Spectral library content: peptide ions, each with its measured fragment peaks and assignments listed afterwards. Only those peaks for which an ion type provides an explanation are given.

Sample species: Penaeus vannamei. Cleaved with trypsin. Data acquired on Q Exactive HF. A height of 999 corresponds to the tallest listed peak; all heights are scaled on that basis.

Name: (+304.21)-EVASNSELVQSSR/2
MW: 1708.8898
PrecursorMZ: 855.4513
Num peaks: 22
112.087 51 imm(R-NH3)
175.119 302 y1
349.181 108 y3
406.255 64 a1
434.250 999 b1
477.241 119 y4
505.324 117 a2
533.320 298 b2
604.353 152 b3
689.384 167 y6
691.383 50 b4
818.444 53 y7
846.444 80 precursor-H2O++
846.931 121 precursor-NH3++
905.470 71 y8
1019.504 91 y9
1021.501 132 b7
1106.551 205 y10
1134.591 75 b8
1177.581 381 y11
1233.647 63 b9
1276.651 365 y12
Confidence: 99%

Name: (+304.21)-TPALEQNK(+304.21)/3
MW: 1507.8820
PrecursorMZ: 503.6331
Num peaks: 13
101.071 121 imm(Q)
102.055 216 imm(E)
305.209 361 whole tag
347.217 881 y3++
406.257 713 b1
411.225 74 int(PALE)
451.315 624 y1
546.352 166 a3
565.360 378 y2
574.347 999 b3
676.395 355 y3-NH3
687.430 302 b4
693.421 145 y3
Confidence: 99%

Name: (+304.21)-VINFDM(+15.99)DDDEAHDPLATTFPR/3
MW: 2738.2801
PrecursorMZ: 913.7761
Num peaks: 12
110.072 652 imm(H)
175.120 158 y1
272.171 93 y2
404.279 555 b1
517.365 190 b2
621.334 118 y5
631.415 100 b3
692.380 103 y6
893.501 113 b5
902.512 999 y8
1017.538 217 y9
1154.617 108 y10
Confidence: 90%